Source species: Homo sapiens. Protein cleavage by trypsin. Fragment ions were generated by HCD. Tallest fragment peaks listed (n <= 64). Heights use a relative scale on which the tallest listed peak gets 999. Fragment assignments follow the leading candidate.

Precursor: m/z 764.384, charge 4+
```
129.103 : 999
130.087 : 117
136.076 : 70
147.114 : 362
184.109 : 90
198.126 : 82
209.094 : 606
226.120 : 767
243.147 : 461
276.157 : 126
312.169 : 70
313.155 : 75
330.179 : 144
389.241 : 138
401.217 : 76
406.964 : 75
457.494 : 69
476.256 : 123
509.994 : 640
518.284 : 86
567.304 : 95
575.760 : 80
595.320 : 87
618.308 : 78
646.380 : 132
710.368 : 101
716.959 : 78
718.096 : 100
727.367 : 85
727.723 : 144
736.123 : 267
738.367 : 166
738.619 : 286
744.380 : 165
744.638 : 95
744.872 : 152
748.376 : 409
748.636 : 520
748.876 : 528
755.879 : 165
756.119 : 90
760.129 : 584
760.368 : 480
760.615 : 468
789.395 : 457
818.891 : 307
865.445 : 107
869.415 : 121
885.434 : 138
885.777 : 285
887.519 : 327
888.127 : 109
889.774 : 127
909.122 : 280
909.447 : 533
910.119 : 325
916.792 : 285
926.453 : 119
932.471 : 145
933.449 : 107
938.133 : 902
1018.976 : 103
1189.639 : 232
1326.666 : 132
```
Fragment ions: {"y1 +K": 147.114, "y2 +E": 276.157, "y3 +L": 389.241, "y4 +E": 518.284, "y5 +K": 646.380, "y7 +QL": 887.519, "y10 +GNM": 1189.639, "y10(2+)": 595.320, "y22(3+)": 885.434, "y23(3+) +A": 909.122, "y24(3+) +S": 938.133, "b2 +NK": 243.147, "b3 +S": 330.179, "b4 +A": 401.217, "b14(2+)": 818.891, "b15(2+) +T": 869.415, "b16(2+) +Q": 933.449, "b18(2+) +GN": 1018.976, "y1-H2O": 129.103, "y1-NH3": 130.087, "b2-NH3": 226.120, "b3-H2O": 312.169, "b3-NH3": 313.155, "parent-NH3(4+)": 760.129}
Ranking:
1. NKSATEEDTIRMM[Oxidation]ITQGNMQLKELEK: low
2. NKSATEEDTIRM[Oxidation]MITQGNMQLKELEK: low
Protein match: LYR motif-containing protein 2 (LYRM2, Q9NU23)
Protein positions: 56-81